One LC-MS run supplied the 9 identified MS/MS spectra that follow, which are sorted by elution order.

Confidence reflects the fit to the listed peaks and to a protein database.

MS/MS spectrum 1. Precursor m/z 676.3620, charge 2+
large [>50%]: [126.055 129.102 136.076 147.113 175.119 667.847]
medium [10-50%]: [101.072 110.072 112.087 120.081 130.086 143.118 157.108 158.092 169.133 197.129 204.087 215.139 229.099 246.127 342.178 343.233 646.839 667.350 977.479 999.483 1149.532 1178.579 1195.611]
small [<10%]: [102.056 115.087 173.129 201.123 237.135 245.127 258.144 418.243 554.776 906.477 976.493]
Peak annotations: 175.12 y1; 999.48 y8; 1195.61 y10; 906.48 b7; 157.11 y1-H2O; 158.09 y1-NH3; 245.13 y2-NH3; 342.18 y3-NH3; 1178.58 y10-NH3; 237.14 b2-NH3; 976.49 b8-NH3; 667.35 precursor-H2O++; 667.85 precursor-NH3++; 101.07 imm. Q; 112.09 imm. R-NH3; 136.08 imm. Y
Proposed sequence: RPVYYVQSPSR
Match confidence: probable, 90%

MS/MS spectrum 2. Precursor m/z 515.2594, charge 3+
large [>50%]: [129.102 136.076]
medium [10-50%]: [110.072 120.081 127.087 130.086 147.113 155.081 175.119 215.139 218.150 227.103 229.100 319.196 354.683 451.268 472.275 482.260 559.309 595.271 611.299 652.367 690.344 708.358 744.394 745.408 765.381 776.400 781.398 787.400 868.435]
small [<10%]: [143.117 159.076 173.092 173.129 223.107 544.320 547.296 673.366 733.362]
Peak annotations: 147.11 y1; 218.15 y2; 319.20 y3; 482.26 y4; 611.30 y5; 765.38 y7; 595.27 b5; 708.36 b6; 354.68 b6++; 129.10 y1-H2O; 130.09 y1-NH3; 690.34 b6-H2O; 127.09 internal GP-CO; 155.08 internal GP; 173.09 internal TA; 227.10 internal PE; 136.08 imm. Y
Proposed sequence: KTYSDLAGPEYTAK
Match confidence: confident, 99%

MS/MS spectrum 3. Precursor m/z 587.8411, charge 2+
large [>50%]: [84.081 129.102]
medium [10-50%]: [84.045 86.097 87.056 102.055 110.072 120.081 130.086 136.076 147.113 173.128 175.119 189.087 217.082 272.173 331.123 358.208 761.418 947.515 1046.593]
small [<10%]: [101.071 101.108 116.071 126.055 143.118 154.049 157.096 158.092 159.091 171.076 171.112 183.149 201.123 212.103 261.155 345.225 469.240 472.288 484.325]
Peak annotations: 175.12 y1; 345.23 y3; 761.42 y7; 947.52 y9; 1046.59 y10; 158.09 y1-NH3; 101.11 a1; 84.05 imm. E-H2O; 84.08 imm. K-NH3; 86.10 imm. L/I; 102.06 imm. E
Proposed sequence: KVSVSLSEGIR
Match confidence: confident, 99%

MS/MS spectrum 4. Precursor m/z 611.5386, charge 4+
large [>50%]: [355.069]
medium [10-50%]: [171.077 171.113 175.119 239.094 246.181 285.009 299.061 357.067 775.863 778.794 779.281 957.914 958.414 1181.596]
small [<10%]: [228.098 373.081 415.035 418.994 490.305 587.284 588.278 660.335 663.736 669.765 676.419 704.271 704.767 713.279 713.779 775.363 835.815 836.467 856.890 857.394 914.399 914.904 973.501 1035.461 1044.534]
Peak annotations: 246.18 y2; 490.31 y4; 676.42 y6; 973.50 y8; 1044.53 y9; 1181.60 y10; 775.36 y13++; 856.89 y14++; 914.40 y15++; 957.91 y16++; 171.11 b2; 857.39 y14++ isotope; 914.90 y15++ isotope; 958.41 y16++ isotope
Proposed sequence: AVLGSTSDYC(+57.02)AHHAHC(+57.02)SVMIVK
Match confidence: confident, 99%

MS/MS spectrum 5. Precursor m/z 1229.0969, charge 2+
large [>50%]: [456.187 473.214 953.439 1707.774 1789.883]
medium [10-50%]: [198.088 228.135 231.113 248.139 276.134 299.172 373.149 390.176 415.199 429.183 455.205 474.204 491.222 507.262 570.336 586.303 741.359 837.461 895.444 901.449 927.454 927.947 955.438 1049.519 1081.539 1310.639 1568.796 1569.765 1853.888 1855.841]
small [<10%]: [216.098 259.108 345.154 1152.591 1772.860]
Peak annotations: 507.26 y4; 741.36 y6; 953.44 y8; 1081.54 y9; 1152.59 y10; 1310.64 y12; 1853.89 y17; 927.45 y17++; 276.13 b2; 390.18 b3; 491.22 b4; 1789.88 y17-CH4SO; 895.44 y17-CH4SO++; 259.11 b2-NH3; 373.15 b3-NH3; 473.21 b4-H2O; 474.20 b4-NH3; 586.30 b5-H2O; 248.14 a2; 198.09 internal NT-H2O; 216.10 internal NT; 415.20 internal PGLM(+15.99)
Proposed sequence: QFNTIPGLM(+15.99)EGTAKPDYATC(+57.02)VK
Match confidence: probable, 90%

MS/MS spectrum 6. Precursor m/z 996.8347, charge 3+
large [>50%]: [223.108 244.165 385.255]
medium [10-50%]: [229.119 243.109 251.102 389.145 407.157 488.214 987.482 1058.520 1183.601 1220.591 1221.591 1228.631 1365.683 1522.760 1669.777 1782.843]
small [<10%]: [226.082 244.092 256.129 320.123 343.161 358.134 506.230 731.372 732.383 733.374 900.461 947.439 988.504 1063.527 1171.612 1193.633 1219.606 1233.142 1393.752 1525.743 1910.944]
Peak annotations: 385.26 y3; 900.46 y8; 987.48 y9; 1058.52 y10; 1171.61 y11; 1228.63 y12; 1365.68 y13; 1525.74 y14; 1669.78 y16; 1782.84 y17; 1910.94 y18; 1183.60 y23++; 1233.14 y24++; 251.10 b2; 947.44 y18-NH3++; 320.12 b3-H2O; 407.16 b4-H2O; 506.23 b5-H2O; 223.11 a2; 244.09 internal QD
Proposed sequence: SYSSVVGALTLQLGSC(+57.02)HGLASSGQQDPLR
Match confidence: confident, 99%

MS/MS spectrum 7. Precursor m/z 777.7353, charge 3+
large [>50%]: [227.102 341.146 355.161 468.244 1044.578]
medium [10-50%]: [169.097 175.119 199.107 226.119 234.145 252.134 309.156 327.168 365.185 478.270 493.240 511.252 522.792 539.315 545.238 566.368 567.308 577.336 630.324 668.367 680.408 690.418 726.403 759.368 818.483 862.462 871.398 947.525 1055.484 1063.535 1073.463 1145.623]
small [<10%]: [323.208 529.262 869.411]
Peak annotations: 234.15 y2; 365.19 y3; 478.27 y4; 577.34 y5; 690.42 y6; 818.48 y7; 947.53 y8; 1044.58 y9; 522.79 y9++; 1145.62 y10; 529.26 b6; 511.25 b6-H2O; 1055.48 b12-H2O; 226.12 internal GPA; 327.17 internal TGPA; 341.15 internal PAGD; 355.16 internal PEQ; 468.24 internal PEQL; 545.24 internal PAGDFG
Proposed sequence: TTGPATPAGDFGITPEQLVIMSK
Match confidence: confident, 99%

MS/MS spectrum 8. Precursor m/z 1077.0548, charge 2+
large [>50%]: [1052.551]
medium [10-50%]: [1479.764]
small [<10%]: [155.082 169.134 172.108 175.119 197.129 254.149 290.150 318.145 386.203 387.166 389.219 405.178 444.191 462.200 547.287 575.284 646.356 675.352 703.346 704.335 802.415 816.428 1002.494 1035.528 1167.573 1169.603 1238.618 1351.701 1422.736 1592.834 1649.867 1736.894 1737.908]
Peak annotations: 175.12 y1; 1052.55 y9; 1167.57 y10; 1238.62 y11; 1351.70 y12; 1422.74 y13; 1479.76 y14; 1592.83 y15; 1649.87 y16; 1736.89 y17; 197.13 b2; 254.15 b3; 802.42 b9; 1035.53 y9-NH3; 575.28 y10-H2O++; 816.43 y16-H2O++; 169.13 a2; 155.08 internal PG; 318.15 internal PGY; 405.18 internal PGYS; 462.20 internal PGYSG; 1737.91 y17 isotope
Proposed sequence: VPGYSGLGAIADPGSFFTQIR
Match confidence: confident, 99%

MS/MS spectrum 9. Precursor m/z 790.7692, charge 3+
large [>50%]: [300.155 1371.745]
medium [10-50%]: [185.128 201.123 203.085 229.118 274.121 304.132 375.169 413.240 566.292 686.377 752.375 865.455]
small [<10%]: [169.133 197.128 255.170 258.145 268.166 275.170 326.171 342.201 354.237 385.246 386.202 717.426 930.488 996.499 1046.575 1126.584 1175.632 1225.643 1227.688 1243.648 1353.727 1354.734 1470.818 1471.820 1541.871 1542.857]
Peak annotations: 717.43 y6; 1046.58 y9; 1175.63 y10; 1371.75 y12; 686.38 y12++; 1470.82 y13; 1541.87 y14; 185.13 b2; 300.16 b3; 413.24 b4; 1353.73 y12-H2O; 1354.73 y12-NH3; 385.25 a4; 169.13 internal VP-CO; 197.13 internal VP; 201.12 internal SL; 203.09 internal AM; 229.12 internal ID; 268.17 internal AVP; 274.12 internal AMA; 304.13 internal TAM; 326.17 internal PVE; 342.20 internal IDI; 375.17 internal TAMA; 1471.82 y13 isotope
Proposed sequence: AIDILTAMAVPVELTDRDSLVK
Match confidence: probable, 90%

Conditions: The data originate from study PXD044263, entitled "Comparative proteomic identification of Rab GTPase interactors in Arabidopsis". Derived from Arabidopsis thaliana. Sample conditions: strain: Col-0; material: roots; treatment: naphthyl acetic acid; dose: 5 µM; time: 3 days after treatment (17 days growth); medium: 0.3x Murashige and Skoog, 1% sucrose, liquid; extract: anti-GFP co-immunoprecipitation of crosslinked microsomes. Proteolysis was carried out with trypsin. What were the spectra measured on? Q Exactive.